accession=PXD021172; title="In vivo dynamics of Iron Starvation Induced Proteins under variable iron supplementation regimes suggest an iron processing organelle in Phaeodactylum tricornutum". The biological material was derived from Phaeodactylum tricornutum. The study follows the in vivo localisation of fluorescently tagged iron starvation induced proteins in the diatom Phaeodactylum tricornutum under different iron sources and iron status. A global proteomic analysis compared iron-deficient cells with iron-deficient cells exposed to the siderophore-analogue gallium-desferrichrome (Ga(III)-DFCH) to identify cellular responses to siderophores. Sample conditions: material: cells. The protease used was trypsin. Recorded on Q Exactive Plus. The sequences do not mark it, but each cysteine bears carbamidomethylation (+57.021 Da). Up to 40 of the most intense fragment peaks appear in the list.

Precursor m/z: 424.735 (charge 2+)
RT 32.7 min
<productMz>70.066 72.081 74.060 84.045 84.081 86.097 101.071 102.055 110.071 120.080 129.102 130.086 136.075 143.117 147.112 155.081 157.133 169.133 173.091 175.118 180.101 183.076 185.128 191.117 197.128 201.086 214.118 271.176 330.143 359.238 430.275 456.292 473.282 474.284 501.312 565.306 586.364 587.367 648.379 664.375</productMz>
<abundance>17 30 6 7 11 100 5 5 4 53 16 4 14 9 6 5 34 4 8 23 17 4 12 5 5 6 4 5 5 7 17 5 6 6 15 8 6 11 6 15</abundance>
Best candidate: EAFAAALR, probability 99%
Mods: none
Molecular formula: C38H61N11O11
Intensity explained: 59%
Bonds covered: 5 of 7
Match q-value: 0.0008
Protein match: Uncharacterized protein (PTTT1_LOCUS42826, A0A8J9TK45)
Location: 65-72
Taxon: Phaeodactylum tricornutum
Peaks accounted for:
175.118 → y1
359.238 → y3
430.275 → y4
501.312 → y5
648.379 → y6
201.086 → b2
271.176 → y2-NH3
183.076 → b2-H2O
330.143 → b3-H2O
102.055 → a1
173.091 → a2
157.133 → AL-CO internal
185.128 → AL internal
214.118 → AAA internal
84.045 → E-H2O immonium
86.097 → L/I immonium
120.080 → F immonium